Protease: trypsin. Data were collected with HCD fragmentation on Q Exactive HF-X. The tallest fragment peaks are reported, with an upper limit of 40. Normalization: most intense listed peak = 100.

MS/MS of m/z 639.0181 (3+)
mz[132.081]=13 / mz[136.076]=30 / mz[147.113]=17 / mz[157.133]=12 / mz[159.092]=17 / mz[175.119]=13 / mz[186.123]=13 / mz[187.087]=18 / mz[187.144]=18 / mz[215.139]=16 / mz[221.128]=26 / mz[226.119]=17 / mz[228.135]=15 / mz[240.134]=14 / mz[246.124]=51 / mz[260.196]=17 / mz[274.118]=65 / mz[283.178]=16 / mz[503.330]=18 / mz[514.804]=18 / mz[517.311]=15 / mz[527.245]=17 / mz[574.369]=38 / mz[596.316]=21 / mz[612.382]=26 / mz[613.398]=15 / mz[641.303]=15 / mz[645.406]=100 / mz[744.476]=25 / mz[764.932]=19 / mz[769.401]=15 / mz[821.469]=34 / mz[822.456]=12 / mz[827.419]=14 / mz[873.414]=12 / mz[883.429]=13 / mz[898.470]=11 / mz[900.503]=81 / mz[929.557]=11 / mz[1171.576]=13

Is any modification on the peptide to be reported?
No modification to report.

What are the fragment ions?
m/z 147.113: y1
m/z 159.092: imm(W)
m/z 228.135: internal IN
m/z 246.124: a2
m/z 274.118: b2
m/z 503.330: y4
m/z 574.369: y5
m/z 645.406: y6
m/z 744.476: y7
m/z 764.932: y14++
m/z 821.469: y15++
m/z 873.414: b7
m/z 929.557: y9
m/z 1171.576: b10

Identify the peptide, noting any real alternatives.
  SWINEKDINAVAASLRK | 99%

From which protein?
eIF5-mimic protein 2 (Bzw1, Q9CQC6), residues 192 to 208.

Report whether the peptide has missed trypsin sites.
Yes, 2; the enzyme did not cut after K6 and R16.

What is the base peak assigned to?
That's y6 at m/z 645.406, in other words the last 6 residues (AASLRK), charge 1+.

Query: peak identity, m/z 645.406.
At m/z 645.406 the ion is y6, which denotes the last 6 residues (AASLRK), charge 1+.